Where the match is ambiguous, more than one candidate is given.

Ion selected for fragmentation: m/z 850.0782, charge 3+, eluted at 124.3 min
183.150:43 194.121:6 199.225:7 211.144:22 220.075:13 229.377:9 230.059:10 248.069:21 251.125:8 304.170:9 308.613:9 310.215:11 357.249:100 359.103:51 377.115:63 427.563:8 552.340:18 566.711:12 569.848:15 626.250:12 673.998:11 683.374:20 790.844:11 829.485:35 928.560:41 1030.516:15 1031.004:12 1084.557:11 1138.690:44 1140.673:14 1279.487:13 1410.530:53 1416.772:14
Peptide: C[Carbamidomethyl]SEIC[Carbamidomethyl]GSNHSFMPIVLEMVPLK (strong)
Mods: carbamidomethylation on C1 and carbamidomethylation on C5; Molecular formula: C110H178N28O33S4; Intensity explained: 76%; Bond coverage: 8 of 21; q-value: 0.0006; Observed mass: 2547.213 Da; Cleavage: one end was not made by the enzyme; Order taken from the database: C1-S2, I4-S10, P13-I14, L16-V19, P20-K22
Peak assignments:
357.249	y3
829.485	y7
928.560	y8
1138.690	y10
569.848	y10^2+
248.069	b2
377.115	b3
566.711	b10^2+
1279.487	b11
1410.530	b12
230.059	b2-H2O
359.103	b3-H2O
220.075	a2
183.150	internal-PI-CO
211.144	internal-PI
310.215	internal-PIV
552.340	internal-PIVLE

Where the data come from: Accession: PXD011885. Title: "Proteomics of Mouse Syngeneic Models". Sample: Mus musculus. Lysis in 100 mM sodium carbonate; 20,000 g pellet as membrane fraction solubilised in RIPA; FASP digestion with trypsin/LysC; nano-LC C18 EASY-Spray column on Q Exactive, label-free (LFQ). The sample: strain: RENCA; tumor type: renal cancer; extract: membrane-enriched fraction. The digest was prepared with trypsin. The instrument was Q Exactive, and the fragmentation method was HCD.